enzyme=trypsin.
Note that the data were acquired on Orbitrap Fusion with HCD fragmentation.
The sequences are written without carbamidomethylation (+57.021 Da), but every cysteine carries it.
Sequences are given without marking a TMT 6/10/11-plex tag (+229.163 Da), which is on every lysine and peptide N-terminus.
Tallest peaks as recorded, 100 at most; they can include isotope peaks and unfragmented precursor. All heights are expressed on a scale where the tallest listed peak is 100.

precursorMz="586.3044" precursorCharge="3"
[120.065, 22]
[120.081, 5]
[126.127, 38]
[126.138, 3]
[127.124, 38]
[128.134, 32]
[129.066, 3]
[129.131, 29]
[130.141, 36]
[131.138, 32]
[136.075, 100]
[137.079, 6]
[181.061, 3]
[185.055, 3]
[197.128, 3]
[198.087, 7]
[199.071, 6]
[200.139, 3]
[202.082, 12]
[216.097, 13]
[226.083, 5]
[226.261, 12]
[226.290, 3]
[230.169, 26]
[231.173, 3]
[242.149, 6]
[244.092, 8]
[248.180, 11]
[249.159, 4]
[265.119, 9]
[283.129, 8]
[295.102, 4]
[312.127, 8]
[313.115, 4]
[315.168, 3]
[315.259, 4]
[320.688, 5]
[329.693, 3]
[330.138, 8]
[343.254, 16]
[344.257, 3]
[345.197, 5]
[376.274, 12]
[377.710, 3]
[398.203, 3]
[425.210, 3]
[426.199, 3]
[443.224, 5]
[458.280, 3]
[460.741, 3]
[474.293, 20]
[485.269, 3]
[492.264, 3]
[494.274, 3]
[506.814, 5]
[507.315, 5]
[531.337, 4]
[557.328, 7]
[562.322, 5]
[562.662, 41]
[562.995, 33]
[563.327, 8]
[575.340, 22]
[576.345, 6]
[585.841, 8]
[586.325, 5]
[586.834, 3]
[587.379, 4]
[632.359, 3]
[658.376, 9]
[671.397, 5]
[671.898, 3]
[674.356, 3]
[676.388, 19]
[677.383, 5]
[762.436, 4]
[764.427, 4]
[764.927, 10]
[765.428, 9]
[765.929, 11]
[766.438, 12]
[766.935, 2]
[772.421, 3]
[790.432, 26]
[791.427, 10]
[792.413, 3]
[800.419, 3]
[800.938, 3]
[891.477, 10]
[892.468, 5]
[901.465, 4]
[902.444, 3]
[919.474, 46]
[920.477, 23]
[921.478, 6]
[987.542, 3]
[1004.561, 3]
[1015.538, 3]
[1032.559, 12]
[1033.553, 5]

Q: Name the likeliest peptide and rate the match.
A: LMTTNEIQSNIYT
Reliability: near certain

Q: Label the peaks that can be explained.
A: 136.075 imm Y, 919.474 b6+, 126.127 reporter, 127.124 reporter, 130.141 reporter, 128.134 reporter, 131.138 reporter, 129.131 reporter, 790.432 b5+, 230.169 whole tag, 920.477 b6+ iso1, 120.065 y1+, 575.340 b3+, 474.293 b2+, 676.388 b4+, 343.254 b1+, 216.097 internal TN, 202.082 internal SN, 1032.559 b7+, 891.477 a6+, 658.376 b4-H2O+, 265.119 y2-H2O+, 330.138 internal QSN, 283.129 y2+, 312.127 internal QSN-H2O, 244.092 internal NE, 557.328 b3-H2O+, 198.087 internal TN-H2O, 242.149 internal IQ, 576.345 b3+ iso1, 137.079 imm Y iso1, 921.478 b6+ iso2, 226.083 internal NE-H2O, 443.224 internal IQSN, 1033.553 b7+ iso1, 315.259 a1+, 762.436 a5+, 901.465 b6-H2O+, 902.444 b6-NH3+, 344.257 b1+ iso1, 1015.538 b7-NH3+, 772.421 b5-H2O+, 315.168 internal SNI, 231.173 whole tag iso1, 1004.561 a7+

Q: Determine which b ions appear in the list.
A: b1, b2, b3, b4, b5, b6 and b7.

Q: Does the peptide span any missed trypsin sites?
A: Missed sites: 0.